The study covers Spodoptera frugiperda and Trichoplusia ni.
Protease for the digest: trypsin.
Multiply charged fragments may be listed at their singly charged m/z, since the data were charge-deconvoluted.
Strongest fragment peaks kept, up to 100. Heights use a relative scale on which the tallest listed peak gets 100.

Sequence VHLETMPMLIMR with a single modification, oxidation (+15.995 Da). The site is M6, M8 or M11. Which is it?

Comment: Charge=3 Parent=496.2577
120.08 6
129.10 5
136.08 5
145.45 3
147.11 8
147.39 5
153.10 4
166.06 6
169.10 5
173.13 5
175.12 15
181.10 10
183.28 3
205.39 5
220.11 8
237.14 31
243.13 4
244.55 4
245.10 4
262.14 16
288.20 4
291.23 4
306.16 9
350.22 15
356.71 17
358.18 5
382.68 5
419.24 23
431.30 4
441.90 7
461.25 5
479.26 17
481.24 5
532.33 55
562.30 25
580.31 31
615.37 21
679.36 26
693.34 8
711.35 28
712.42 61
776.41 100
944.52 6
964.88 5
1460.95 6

Site assignment: M8 (VHLETMPM(ox)LIMR). The modification must be on M8, not on M6, to fit y5 at 679.36, b6 at 711.35 and y6 at 776.41. The ion evidence from y2 at 306.16, y3 at 419.24 and y4 at 532.33 matches a modified M8 and not a modification on M11.

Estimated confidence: 0.99
Peak assignments:
mz,ion
175.12,y1
306.16,y2
419.24,y3
532.33,y4
679.36,y5
776.41,y6
237.14,b2
350.22,b3
479.26,b4
580.31,b5
711.35,b6
615.37,y5-CH4SO
461.25,b4-H2O
562.30,b5-H2O
693.34,b6-H2O
243.13,int(LE)
245.10,int(PM(ox))
481.24,int(HLET)